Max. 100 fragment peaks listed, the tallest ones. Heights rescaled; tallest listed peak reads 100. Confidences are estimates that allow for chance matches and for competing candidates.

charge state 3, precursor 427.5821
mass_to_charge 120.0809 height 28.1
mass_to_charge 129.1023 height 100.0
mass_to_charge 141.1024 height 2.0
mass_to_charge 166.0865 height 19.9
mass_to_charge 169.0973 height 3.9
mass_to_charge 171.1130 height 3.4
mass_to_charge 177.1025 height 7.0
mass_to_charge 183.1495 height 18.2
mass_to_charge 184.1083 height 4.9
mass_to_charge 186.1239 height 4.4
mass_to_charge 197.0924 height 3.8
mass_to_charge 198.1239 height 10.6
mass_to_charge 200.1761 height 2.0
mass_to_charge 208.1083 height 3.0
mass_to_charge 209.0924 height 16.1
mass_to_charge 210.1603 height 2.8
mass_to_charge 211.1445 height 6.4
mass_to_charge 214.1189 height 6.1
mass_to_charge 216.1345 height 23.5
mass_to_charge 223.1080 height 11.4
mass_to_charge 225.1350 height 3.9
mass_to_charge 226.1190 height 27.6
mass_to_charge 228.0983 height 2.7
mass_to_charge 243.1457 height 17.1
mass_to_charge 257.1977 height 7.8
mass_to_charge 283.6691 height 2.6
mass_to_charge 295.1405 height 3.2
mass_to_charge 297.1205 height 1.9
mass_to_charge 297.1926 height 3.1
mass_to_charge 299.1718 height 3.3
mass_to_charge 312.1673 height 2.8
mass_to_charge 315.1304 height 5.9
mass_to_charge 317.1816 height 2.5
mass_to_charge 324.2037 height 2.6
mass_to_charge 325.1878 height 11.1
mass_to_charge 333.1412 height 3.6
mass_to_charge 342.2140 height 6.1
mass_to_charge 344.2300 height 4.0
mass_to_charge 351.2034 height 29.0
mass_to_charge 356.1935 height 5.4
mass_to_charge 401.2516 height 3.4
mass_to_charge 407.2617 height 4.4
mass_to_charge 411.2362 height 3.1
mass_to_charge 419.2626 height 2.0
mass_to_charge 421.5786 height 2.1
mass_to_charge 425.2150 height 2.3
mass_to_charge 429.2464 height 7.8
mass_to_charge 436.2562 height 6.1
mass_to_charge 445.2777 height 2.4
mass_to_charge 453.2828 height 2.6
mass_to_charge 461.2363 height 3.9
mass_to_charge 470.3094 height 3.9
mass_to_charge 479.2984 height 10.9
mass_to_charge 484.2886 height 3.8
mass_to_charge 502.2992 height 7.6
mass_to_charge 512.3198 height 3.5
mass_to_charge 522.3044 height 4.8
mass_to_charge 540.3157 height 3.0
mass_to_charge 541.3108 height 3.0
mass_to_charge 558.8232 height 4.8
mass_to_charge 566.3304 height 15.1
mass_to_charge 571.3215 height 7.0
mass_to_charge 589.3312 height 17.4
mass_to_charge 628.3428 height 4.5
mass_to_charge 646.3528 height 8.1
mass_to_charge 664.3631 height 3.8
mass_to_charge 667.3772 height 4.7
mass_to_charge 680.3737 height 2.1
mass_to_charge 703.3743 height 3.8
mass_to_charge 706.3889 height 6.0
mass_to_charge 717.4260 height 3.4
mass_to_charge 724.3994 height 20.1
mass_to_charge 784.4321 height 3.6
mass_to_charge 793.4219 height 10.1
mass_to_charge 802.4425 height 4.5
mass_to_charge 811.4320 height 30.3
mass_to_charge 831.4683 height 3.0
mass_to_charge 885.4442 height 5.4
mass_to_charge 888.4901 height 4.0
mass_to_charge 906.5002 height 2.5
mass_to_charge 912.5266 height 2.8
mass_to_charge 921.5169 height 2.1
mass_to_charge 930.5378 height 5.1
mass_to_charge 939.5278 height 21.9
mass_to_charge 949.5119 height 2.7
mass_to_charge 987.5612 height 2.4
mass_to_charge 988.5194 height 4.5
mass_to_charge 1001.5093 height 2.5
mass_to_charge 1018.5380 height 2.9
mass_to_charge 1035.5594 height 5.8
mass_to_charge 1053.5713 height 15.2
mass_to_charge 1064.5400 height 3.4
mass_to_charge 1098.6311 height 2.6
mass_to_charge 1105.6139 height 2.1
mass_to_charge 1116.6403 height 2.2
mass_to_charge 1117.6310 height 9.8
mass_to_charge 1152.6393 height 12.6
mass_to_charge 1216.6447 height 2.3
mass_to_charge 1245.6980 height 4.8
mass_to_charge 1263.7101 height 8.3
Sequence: KVNKSGTSKKGF
Confidence: firm
Molecular formula: C56H97N17O17
Monoisotopic mass: 1279.7248 Da
Explained intensity: 43%
Species: Caenorhabditis elegans
Precursor neutral mass: 1279.724 Da
Annotation:
120.0809: imm. F
166.0865: y1
200.1761: a2
210.1603: b2-H2O
211.1445: b2-NH3
223.1080: y2
283.6691: y5++
299.1718: b6-NH3++
317.1816: TSK internal
324.2037: b3-H2O
325.1878: b3-NH3
333.1412: SGTS internal
342.2140: b3
344.2300: SKK internal
351.2034: y3
401.2516: SKKG internal
421.5786: precursor-H2O+++
429.2464: VNKS internal
445.2777: TSKK internal
453.2828: b4-NH3
470.3094: b4
479.2984: y4
540.3157: b5-NH3
566.3304: y5
667.3772: y6
706.3889: y7-H2O
724.3994: y7
784.4321: b8-H2O
793.4219: y8-H2O
802.4425: b8
811.4320: y8
912.5266: b9-H2O
921.5169: y9-H2O
930.5378: b9
939.5278: y9
1035.5594: y10-H2O
1053.5713: y10
1098.6311: b11-NH3
1152.6393: y11

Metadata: The biological material was derived from Caenorhabditis elegans. Sample details: strain: syp-4::ha(ie29); gfp::cosa-1(meIs8); genotype: HA-tagged SYP-4, GFP-tagged COSA-1; material: meiotic nuclei from germline; time: young adult (48 hours after L1); medium: peptone-enriched nematode growth medium with E. coli OP50; treatment: bait: anti-HA antibody (SYP-4::HA); extract: anti-HA immunoprecipitation, in-gel digestion. For digestion, chymotrypsin was used.